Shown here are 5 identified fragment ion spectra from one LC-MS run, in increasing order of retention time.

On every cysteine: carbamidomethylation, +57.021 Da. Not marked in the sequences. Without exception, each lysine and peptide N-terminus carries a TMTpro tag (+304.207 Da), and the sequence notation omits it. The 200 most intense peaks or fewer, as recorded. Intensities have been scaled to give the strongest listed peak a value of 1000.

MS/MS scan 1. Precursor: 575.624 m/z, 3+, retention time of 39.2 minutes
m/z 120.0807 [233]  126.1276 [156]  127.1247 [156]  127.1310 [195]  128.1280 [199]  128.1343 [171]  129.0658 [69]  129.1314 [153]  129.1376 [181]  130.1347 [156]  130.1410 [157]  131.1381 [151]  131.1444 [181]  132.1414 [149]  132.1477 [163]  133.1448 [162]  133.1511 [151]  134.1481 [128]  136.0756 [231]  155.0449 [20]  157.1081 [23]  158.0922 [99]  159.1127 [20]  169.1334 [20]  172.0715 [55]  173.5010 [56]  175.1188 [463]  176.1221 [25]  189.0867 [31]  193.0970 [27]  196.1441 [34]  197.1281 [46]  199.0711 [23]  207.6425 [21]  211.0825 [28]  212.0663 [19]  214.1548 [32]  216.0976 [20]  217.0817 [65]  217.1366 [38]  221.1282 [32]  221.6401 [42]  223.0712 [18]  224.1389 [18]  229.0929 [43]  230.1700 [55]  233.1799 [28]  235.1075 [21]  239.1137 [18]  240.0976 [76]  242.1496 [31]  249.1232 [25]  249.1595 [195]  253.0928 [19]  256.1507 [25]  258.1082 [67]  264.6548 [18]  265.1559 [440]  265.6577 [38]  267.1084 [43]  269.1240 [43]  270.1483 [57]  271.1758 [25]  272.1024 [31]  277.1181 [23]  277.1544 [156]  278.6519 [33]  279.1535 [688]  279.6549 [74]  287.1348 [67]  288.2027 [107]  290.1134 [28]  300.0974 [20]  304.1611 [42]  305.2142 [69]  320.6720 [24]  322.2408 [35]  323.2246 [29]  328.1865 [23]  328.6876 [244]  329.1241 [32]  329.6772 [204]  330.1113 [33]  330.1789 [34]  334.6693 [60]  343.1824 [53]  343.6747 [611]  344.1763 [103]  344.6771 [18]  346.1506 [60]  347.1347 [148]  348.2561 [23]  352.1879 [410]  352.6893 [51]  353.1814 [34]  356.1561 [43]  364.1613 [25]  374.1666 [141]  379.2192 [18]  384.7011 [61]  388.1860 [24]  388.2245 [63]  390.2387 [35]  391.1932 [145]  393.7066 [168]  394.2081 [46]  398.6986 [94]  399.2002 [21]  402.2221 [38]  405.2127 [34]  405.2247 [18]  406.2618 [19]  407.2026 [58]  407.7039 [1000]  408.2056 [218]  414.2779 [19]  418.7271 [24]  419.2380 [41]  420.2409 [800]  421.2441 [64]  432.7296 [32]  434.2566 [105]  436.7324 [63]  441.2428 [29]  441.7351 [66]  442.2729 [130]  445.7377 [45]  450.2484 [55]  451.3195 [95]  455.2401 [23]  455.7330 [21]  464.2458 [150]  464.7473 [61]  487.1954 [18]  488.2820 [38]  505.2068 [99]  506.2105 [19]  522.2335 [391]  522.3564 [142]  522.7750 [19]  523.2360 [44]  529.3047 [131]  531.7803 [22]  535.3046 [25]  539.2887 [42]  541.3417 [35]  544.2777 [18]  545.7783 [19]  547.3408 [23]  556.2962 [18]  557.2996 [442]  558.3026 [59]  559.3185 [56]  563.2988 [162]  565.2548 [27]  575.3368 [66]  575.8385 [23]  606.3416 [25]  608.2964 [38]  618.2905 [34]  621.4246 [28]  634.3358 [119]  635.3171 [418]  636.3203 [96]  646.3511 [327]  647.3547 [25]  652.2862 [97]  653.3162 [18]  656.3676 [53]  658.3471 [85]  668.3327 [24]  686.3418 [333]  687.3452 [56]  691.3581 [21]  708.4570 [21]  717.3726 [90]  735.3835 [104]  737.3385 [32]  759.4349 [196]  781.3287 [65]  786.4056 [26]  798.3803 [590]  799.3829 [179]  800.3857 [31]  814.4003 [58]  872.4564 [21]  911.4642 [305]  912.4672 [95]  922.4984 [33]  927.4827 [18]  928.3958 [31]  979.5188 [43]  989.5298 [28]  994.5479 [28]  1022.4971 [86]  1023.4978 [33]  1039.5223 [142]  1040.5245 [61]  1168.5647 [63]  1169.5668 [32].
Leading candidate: DHEQLYIMSER
Reliability: almost certain
Molecular formula: C68[13C]7H118N18[15N]2O24S
Share of listed intensity explained: 66%
Cleavages seen: 10 of 10
Protein's organism: Rattus norvegicus
Order not shown by the fragments: none
Fragment ions: 407.70 is b4++, 420.24 is b1+, 279.15 is b2++, 343.67 is b3++, 798.38 is y6+, 175.12 is y1+, 557.30 is b2+, 635.32 is y5+, 522.23 is y4+, 686.34 is b3+, 911.46 is y7+, 136.08 is imm(Y), 408.21 is b4++ M+1, 128.13 is reporter, 249.16 is internal-LY-CO, 127.13 is reporter, 129.14 is reporter, 131.14 is reporter, 799.38 is y6+ M+1, 128.13 is reporter, 132.15 is reporter, 133.14 is reporter, 130.14 is reporter, 127.12 is reporter, 130.13 is reporter, 126.13 is reporter, 277.15 is internal-LY, 129.13 is reporter, 133.15 is reporter, 131.14 is reporter, 464.25 is b5++, 132.14 is reporter, 391.19 is y3+, 1039.52 is y8+, 374.17 is y3-NH3+, 529.30 is a2+, 134.15 is reporter, 344.18 is b3++ M+1, 505.21 is y4-NH3+, 158.09 is y1-NH3+, 636.32 is y5+ M+1, 912.47 is y7+ M+1, 398.70 is b4-H2O++, 1022.50 is y8-NH3+, 658.35 is a3+, 240.10 is internal-EQ-H2O, 279.65 is b2++ M+1, 305.21 is tag ion, 258.11 is internal-EQ, 287.13 is y2-NH3+, 217.08 is internal-SE, 421.24 is b1+ M+1, 1168.56 is y9+, 464.75 is b5++ M+1, 1040.52 is y8+ M+1, 334.67 is b3-H2O++, 558.30 is b2+ M+1, 814.40 is b4+, 270.15 is b2-H2O++, 687.35 is b3+ M+1, 523.24 is y4+ M+1, 267.11 is internal-HE, 304.16 is y2+, 539.29 is b2-H2O+, 390.24 is internal-LYI, 618.29 is y5-NH3+, 405.21 is internal-QLY, 1023.50 is y8-NH3+ M+1, 1169.57 is y9+ M+1, 214.15 is internal-QL-CO, 189.09 is internal-SE-CO, 242.15 is internal-QL, 800.39 is y6+ M+2, 786.41 is a4+, 176.12 is y1+ M+1, 668.33 is b3-H2O+, 455.24 is b5-H2O++, 157.11 is y1-H2O+, 199.07 is internal-SE-H2O, 455.73 is b5-NH3++, 399.20 is b4-H2O++ M+1, 545.78 is b6++, 506.21 is y4-NH3+ M+1, 239.11 is internal-HE-CO, 653.32 is y10++, 927.48 is b5+, 344.68 is b3++ M+2

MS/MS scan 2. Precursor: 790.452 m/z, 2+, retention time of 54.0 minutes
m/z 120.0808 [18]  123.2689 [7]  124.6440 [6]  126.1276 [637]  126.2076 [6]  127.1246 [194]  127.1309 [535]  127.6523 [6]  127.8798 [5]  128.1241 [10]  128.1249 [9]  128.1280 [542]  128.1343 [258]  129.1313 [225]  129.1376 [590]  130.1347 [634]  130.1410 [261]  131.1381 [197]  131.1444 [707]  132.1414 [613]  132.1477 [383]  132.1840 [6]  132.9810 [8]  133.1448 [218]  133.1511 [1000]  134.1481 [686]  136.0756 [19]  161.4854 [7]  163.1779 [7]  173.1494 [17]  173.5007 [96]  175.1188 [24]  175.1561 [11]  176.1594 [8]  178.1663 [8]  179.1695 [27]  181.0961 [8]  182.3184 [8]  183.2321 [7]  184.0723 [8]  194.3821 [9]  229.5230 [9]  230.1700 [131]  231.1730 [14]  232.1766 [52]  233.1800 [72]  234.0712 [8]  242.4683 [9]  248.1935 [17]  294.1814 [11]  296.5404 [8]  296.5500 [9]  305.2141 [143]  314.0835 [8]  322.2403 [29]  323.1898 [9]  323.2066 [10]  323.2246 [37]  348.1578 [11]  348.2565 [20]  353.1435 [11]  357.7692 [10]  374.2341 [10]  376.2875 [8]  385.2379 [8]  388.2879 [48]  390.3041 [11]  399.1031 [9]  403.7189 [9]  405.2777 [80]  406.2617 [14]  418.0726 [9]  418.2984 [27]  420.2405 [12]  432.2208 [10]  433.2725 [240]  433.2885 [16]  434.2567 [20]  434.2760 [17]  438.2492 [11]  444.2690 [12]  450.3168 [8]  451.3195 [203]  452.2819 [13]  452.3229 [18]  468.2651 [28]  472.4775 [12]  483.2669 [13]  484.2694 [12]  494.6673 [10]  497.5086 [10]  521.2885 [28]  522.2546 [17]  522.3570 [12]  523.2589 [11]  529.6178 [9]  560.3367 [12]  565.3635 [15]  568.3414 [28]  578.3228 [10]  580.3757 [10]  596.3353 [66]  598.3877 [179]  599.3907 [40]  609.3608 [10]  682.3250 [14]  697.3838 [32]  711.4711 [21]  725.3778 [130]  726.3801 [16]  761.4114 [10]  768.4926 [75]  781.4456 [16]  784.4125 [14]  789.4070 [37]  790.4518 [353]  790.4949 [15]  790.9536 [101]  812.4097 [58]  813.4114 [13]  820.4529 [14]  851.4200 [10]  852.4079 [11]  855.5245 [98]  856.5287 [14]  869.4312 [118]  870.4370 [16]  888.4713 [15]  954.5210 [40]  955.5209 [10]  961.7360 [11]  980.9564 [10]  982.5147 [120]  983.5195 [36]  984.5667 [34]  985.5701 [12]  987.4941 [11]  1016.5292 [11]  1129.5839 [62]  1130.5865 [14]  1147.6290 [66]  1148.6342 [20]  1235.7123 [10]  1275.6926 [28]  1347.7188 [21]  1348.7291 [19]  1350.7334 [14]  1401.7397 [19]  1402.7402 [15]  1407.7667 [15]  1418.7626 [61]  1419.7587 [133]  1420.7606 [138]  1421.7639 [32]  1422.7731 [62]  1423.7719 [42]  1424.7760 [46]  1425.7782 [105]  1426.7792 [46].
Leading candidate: QYESGIFK
Reliability: almost certain
Molecular formula: C61[13C]14H116N12[15N]4O20
Share of listed intensity explained: 82%
Cleavages seen: 7 of 7
Protein's organism: Rattus norvegicus
Order not shown by the fragments: none
Fragment ions: 133.15 is reporter, 131.14 is reporter, 134.15 is reporter, 126.13 is reporter, 130.13 is reporter, 132.14 is reporter, 129.14 is reporter, 128.13 is reporter, 127.13 is reporter, 132.15 is reporter, 790.45 is precursor++, 130.14 is reporter, 128.13 is reporter, 433.27 is b1+, 129.13 is reporter, 133.14 is reporter, 451.32 is y1+, 131.14 is reporter, 127.12 is reporter, 598.39 is y2+, 305.21 is tag ion, 725.38 is b3+, 982.51 is b6+, 869.43 is b5+, 790.95 is precursor++ M+1, 855.52 is y5+, 405.28 is a1+, 768.49 is y4+, 596.34 is b2+, 1147.63 is y7+, 1129.58 is b7+, 812.41 is b4+, 954.52 is a6+, 599.39 is y2+ M+1, 983.52 is b6+ M+1, 984.57 is y6+, 697.38 is a3+, 568.34 is a2+, 711.47 is y3+, 1148.63 is y7+ M+1, 136.08 is imm(Y), 452.32 is y1+ M+1, 120.08 is imm(F), 434.28 is b1+ M+1, 870.44 is b5+ M+1, 726.38 is b3+ M+1, 781.45 is precursor-H2O++, 856.53 is y5+ M+1, 1130.59 is b7+ M+1, 784.41 is a4+, 813.41 is b4+ M+1, 985.57 is y6+ M+1, 852.41 is b5-NH3+, 851.42 is b5-H2O+, 580.38 is y2-H2O+, 578.32 is b2-H2O+, 955.52 is a6+ M+1, 128.12 is reporter, 128.12 is reporter

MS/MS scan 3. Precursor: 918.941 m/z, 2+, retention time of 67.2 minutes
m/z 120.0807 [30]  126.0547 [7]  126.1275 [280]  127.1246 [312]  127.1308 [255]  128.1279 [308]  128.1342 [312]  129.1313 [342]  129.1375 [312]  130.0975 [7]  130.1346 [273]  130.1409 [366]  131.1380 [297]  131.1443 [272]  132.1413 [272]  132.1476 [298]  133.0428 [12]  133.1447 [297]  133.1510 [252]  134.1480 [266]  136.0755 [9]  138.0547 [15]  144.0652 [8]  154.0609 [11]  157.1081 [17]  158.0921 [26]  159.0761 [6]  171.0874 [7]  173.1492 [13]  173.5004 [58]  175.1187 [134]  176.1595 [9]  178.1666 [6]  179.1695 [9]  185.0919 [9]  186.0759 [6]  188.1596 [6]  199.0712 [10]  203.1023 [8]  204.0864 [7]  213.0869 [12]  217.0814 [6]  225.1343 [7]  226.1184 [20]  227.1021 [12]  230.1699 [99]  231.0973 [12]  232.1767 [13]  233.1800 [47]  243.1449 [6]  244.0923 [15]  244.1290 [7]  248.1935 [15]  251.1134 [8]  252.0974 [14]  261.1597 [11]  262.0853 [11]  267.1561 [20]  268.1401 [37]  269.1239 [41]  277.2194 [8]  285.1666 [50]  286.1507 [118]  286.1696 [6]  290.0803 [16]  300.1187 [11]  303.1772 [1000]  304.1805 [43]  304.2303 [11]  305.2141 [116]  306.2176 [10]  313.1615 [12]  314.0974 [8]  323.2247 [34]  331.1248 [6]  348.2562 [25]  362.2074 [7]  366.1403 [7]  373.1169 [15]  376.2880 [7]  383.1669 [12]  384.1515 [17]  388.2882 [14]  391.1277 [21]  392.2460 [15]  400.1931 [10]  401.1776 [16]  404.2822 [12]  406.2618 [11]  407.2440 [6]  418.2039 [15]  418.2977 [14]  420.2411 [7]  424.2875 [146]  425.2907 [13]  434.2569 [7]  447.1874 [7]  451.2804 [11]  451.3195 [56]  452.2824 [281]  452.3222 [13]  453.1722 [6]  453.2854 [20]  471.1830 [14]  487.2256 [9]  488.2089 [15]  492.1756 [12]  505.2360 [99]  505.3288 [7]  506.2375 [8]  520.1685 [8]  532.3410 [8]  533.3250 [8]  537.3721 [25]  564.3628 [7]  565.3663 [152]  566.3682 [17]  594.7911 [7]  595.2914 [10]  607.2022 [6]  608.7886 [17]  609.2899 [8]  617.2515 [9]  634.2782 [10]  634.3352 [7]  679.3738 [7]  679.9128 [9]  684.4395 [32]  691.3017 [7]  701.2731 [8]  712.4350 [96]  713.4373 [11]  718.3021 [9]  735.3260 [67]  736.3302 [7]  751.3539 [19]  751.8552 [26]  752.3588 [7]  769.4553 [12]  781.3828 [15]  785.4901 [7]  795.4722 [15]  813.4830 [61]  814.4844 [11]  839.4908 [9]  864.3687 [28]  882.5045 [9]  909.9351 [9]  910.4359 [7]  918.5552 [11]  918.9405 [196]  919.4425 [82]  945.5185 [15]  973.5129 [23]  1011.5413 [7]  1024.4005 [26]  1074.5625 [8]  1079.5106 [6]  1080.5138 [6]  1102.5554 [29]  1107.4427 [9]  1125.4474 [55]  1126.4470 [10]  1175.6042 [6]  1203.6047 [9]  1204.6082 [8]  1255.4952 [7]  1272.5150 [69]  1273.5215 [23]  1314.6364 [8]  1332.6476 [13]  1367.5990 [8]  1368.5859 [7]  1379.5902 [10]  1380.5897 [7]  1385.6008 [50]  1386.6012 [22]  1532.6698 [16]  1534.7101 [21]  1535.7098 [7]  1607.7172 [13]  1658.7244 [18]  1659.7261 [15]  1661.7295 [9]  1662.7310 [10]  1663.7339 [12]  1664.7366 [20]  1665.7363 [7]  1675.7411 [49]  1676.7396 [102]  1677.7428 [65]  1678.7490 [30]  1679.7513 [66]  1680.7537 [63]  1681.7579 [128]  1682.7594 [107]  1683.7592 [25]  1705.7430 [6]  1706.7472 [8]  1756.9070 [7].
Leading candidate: FLFTCETESDQR
Reliability: almost certain
Molecular formula: C73[13C]7H122N18[15N]2O27S
Share of listed intensity explained: 81%
Cleavages seen: 11 of 11
Order not shown by the fragments: none
Fragment ions: 303.18 is y2+, 130.14 is reporter, 129.13 is reporter, 127.12 is reporter, 128.13 is reporter, 129.14 is reporter, 128.13 is reporter, 132.15 is reporter, 133.14 is reporter, 131.14 is reporter, 452.28 is b1+, 126.13 is reporter, 130.13 is reporter, 131.14 is reporter, 132.14 is reporter, 134.15 is reporter, 127.13 is reporter, 133.15 is reporter, 918.94 is precursor++, 565.37 is b2+, 424.29 is a1+, 175.12 is y1+, 286.15 is y2-NH3+, 305.21 is tag ion, 505.24 is y4+, 712.44 is b3+, 919.44 is precursor++ M+1, 1272.52 is y10+, 735.33 is y6+, 813.48 is b4+, 1125.45 is y9+, 1385.60 is y11+, 285.17 is y2-H2O+, 304.18 is y2+ M+1, 684.44 is a3+, 120.08 is imm(F), 1102.56 is b6+, 864.37 is y7+, 1024.40 is y8+, 158.09 is y1-NH3+, 537.37 is a2+, 973.51 is b5+, 1273.52 is y10+ M+1, 1386.60 is y11+ M+1, 391.13 is internal-TCE, 1534.71 is b10+, 453.29 is b1+ M+1, 157.11 is y1-H2O+, 566.37 is b2+ M+1, 401.18 is y3-NH3+, 290.08 is internal-CE, 945.52 is a5+, 373.12 is internal-TCE-H2O, 795.47 is b4-H2O+, 418.20 is y3+, 488.21 is y4-NH3+, 244.09 is internal-DQ, 1332.65 is b8+, 425.29 is a1+ M+1, 231.10 is internal-ET, 213.09 is internal-ET-H2O, 133.04 is imm(C(cam)), 492.18 is internal-TCET, 262.09 is internal-TC, 814.48 is b4+ M+1, 261.16 is internal-LF, 713.44 is b3+ M+1, 1126.45 is y9+ M+1, 634.28 is y5+, 306.22 is tag ion M+1, 199.07 is internal-ES-H2O, 400.19 is y3-H2O+, 1107.44 is y9-H2O+, 718.30 is y6-NH3+, 617.25 is y5-NH3+, 487.23 is y4-H2O+, 909.94 is precursor-H2O++, 1203.60 is b7+, 203.10 is internal-ET-CO, 1204.61 is b7+ M+1, 506.24 is y4+ M+1, 520.17 is internal-CETE, 1074.56 is a6+, 1314.64 is b8-H2O+, 1367.60 is y11-H2O+, 910.44 is precursor-H2O++ M+1, 785.49 is a4+, 362.21 is internal-LFT, 1255.50 is y10-NH3+, 1535.71 is b10+ M+1, 736.33 is y6+ M+1, 286.17 is y2-H2O+ M+1, 217.08 is internal-ES, 331.12 is internal-SDQ, 1175.60 is a7+

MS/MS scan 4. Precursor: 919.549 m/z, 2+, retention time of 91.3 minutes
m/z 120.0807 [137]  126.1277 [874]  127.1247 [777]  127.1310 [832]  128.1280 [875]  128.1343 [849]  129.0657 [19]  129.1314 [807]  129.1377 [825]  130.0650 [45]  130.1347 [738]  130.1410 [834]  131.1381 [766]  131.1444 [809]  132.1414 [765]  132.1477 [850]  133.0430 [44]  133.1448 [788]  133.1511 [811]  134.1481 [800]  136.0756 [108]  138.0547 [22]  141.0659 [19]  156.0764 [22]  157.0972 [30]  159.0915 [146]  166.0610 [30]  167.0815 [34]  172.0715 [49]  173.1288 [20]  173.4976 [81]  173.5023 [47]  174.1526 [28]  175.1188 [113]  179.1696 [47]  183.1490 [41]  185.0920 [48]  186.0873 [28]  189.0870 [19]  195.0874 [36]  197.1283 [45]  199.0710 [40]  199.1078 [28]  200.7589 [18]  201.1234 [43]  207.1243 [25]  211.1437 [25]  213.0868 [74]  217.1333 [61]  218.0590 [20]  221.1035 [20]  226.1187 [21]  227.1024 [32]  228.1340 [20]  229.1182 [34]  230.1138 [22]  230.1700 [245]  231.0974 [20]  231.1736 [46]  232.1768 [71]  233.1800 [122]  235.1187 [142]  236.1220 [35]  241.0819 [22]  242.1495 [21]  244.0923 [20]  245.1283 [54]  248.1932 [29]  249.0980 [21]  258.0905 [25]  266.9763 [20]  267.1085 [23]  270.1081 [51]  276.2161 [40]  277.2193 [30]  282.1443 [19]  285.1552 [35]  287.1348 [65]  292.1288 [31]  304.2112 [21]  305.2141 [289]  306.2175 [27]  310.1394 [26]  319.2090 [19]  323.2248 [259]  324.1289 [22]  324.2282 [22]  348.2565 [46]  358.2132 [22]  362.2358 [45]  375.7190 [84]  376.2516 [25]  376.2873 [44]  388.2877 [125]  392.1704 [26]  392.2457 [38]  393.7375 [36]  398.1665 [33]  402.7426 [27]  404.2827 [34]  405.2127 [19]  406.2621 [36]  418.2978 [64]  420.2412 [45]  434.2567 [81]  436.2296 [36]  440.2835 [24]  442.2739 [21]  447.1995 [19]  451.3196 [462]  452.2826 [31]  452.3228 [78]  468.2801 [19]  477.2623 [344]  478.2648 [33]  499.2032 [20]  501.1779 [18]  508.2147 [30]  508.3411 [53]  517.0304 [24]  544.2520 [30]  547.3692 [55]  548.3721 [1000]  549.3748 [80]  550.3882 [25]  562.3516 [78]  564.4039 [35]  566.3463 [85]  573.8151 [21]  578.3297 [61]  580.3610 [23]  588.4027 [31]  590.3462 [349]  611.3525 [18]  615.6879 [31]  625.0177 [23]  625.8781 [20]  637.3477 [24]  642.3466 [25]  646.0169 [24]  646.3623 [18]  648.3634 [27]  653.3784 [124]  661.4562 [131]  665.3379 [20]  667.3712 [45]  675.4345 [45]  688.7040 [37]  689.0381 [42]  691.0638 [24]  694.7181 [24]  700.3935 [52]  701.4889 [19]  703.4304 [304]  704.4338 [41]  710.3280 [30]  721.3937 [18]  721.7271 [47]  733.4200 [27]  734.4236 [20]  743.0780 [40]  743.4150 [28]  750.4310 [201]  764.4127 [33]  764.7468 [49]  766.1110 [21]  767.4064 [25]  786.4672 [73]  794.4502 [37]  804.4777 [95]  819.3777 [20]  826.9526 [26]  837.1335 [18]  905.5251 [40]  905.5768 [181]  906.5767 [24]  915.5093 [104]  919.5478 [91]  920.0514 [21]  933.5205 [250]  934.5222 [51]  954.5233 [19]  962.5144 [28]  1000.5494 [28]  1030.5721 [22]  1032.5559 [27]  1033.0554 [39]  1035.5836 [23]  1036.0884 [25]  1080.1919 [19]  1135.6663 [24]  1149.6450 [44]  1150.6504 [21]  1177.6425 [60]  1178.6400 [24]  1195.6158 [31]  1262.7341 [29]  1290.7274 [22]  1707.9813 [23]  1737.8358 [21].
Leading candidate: GDLITEPFLPK
Reliability: almost certain
Molecular formula: C74[13C]14H142N14[15N]4O23
Share of listed intensity explained: 76%
Cleavages seen: 10 of 10
Protein's organism: Rattus norvegicus
Order not shown by the fragments: none
Fragment ions: 548.37 is y2+, 128.13 is reporter, 126.13 is reporter, 132.15 is reporter, 128.13 is reporter, 130.14 is reporter, 127.13 is reporter, 129.14 is reporter, 133.15 is reporter, 131.14 is reporter, 129.13 is reporter, 134.15 is reporter, 133.14 is reporter, 127.12 is reporter, 131.14 is reporter, 132.14 is reporter, 130.13 is reporter, 451.32 is y1+, 590.35 is b3+, 477.26 is b2+, 703.43 is b4+, 305.21 is tag ion, 933.52 is b6+, 905.58 is y5+, 120.08 is imm(F), 661.46 is y3+, 915.51 is b6-H2O+, 804.48 is b5+, 919.55 is precursor++, 549.37 is y2+ M+1, 452.32 is y1+ M+1, 562.35 is a3+, 213.09 is internal-TE-H2O, 786.47 is b5-H2O+, 217.13 is internal-PF-CO, 1177.64 is b8+, 245.13 is internal-PF, 934.52 is b6+ M+1, 675.43 is a4+, 362.24 is b1+, 1149.65 is a8+, 201.12 is internal-DL-CO, 183.15 is internal-LP-CO, 704.43 is b4+ M+1, 905.53 is a6+, 229.12 is internal-DL, 478.26 is b2+ M+1, 227.10 is internal-EP, 1262.73 is a9+, 199.11 is internal-EP-CO, 306.22 is tag ion M+1, 211.14 is internal-LP, 906.58 is y5+ M+1, 1178.64 is b8+ M+1, 1135.67 is y7+, 358.21 is internal-PFL, 1030.57 is b7+, 1290.73 is b9+, 1150.65 is a8+ M+1, 920.05 is precursor++ M+1, 231.10 is internal-TE

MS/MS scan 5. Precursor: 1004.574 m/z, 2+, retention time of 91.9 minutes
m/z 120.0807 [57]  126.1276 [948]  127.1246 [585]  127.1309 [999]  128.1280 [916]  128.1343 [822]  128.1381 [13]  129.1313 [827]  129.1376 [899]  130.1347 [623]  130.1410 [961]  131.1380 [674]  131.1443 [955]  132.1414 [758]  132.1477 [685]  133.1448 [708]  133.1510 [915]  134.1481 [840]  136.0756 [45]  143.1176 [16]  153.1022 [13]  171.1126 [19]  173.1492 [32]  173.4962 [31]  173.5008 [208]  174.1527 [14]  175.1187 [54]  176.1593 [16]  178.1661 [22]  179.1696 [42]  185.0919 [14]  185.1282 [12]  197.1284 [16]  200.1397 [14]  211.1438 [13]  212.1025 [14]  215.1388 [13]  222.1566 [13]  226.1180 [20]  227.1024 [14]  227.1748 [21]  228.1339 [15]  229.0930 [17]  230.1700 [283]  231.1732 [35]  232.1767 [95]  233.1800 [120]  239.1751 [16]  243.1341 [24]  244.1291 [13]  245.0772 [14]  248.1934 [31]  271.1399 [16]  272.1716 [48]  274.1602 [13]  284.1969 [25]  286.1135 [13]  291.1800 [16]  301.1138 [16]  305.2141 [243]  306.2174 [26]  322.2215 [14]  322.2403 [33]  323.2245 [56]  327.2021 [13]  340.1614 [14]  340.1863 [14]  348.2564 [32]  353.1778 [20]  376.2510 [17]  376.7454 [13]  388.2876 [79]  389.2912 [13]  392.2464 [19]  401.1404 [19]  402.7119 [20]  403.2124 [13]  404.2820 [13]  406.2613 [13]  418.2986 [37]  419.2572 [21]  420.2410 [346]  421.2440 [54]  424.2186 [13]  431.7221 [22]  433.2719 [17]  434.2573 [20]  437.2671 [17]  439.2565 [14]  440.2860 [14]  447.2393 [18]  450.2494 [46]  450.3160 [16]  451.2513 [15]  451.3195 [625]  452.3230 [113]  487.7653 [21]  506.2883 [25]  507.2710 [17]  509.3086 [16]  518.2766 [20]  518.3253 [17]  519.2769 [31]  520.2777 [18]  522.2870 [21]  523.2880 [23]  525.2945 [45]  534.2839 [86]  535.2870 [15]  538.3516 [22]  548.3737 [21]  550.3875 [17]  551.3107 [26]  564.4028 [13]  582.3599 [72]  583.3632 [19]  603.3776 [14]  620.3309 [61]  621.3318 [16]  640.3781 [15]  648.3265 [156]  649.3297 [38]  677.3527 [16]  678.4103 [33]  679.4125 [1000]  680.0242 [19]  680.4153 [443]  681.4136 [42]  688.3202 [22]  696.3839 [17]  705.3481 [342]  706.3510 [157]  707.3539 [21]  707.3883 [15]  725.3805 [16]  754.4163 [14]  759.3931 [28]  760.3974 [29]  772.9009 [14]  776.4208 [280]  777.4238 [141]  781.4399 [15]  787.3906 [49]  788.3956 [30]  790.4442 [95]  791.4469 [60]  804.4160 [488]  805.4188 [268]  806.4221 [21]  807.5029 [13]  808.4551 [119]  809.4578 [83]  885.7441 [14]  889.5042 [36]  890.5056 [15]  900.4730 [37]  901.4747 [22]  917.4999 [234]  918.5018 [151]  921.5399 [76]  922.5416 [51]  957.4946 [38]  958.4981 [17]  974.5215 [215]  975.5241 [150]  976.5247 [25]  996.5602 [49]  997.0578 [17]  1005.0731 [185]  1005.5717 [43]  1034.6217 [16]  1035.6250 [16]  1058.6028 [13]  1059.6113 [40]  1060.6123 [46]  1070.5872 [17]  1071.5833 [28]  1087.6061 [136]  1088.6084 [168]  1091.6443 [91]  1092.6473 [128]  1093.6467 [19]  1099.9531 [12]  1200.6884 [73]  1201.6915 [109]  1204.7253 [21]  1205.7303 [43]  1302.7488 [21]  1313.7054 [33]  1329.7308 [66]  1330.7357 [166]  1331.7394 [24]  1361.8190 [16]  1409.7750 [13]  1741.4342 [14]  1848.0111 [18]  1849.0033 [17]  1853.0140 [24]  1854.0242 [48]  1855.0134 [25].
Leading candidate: DNNGVIGLLEPMK
Reliability: almost certain
Molecular formula: C76[13C]14H152N18[15N]4O26S
Share of listed intensity explained: 85%
Cleavages seen: 12 of 12
Protein's organism: Rattus norvegicus
Order not shown by the fragments: none
Fragment ions: 679.41 is y3+, 127.13 is reporter, 130.14 is reporter, 131.14 is reporter, 126.13 is reporter, 128.13 is reporter, 133.15 is reporter, 129.14 is reporter, 134.15 is reporter, 129.13 is reporter, 128.13 is reporter, 132.14 is reporter, 133.14 is reporter, 132.15 is reporter, 131.14 is reporter, 451.32 is y1+, 130.13 is reporter, 127.12 is reporter, 804.42 is b5+, 680.42 is y3+ M+1, 420.24 is b1+, 705.35 is b4+, 776.42 is a5+, 805.42 is b5+ M+1, 305.21 is tag ion, 917.50 is b6+, 974.52 is b7+, 1088.61 is b8+ M+1, 706.35 is b4+ M+1, 648.33 is b3+, 918.50 is b6+ M+1, 975.52 is b7+ M+1, 777.42 is a5+ M+1, 1087.61 is b8+, 808.46 is y4+, 452.32 is y1+ M+1, 790.44 is y4-H2O+, 1091.64 is y7+, 534.28 is b2+, 809.46 is y4+ M+1, 921.54 is y5+, 1200.69 is b9+, 582.36 is y2+, 1329.73 is b10+, 620.33 is a3+, 791.45 is y4-H2O+ M+1, 421.24 is b1+ M+1, 922.54 is y5+ M+1, 787.39 is b5-NH3+, 1060.61 is a8+ M+1, 681.41 is y3+ M+2, 1059.61 is a8+, 649.33 is b3+ M+1, 957.49 is b7-NH3+, 900.47 is b6-NH3+, 889.50 is a6+, 788.40 is b5-NH3+ M+1, 306.22 is tag ion M+1, 284.20 is internal-IGL, 506.29 is a2+, 976.52 is b7+ M+2, 243.13 is internal-LE, 901.47 is b6-NH3+ M+1, 688.32 is b4-NH3+, 1204.73 is y8+, 707.35 is b4+ M+2, 806.42 is b5+ M+2, 227.17 is internal-LL, 171.11 is internal-IG, 583.36 is y2+ M+1, 392.25 is a1+, 958.50 is b7-NH3+ M+1, 1070.59 is b8-NH3+, 229.09 is internal-NN, 143.12 is internal-IG-CO, 621.33 is a3+ M+1, 1034.62 is y6+, 677.35 is a4+, 1035.63 is y6+ M+1, 271.14 is internal-NGV, 535.29 is b2+ M+1, 890.51 is a6+ M+1, 340.19 is internal-LEP, 227.10 is internal-EP, 215.14 is internal-LE-CO, 327.20 is internal-GVIG, 286.11 is internal-NNG, 128.14 is reporter

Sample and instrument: The material is from Rattus norvegicus. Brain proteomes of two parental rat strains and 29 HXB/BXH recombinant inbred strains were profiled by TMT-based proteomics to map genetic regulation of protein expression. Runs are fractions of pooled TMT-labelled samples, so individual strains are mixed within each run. Sample conditions: material: whole brain. Cleaved with trypsin. The fragmentation method was HCD, and the measurements were made on Orbitrap Fusion.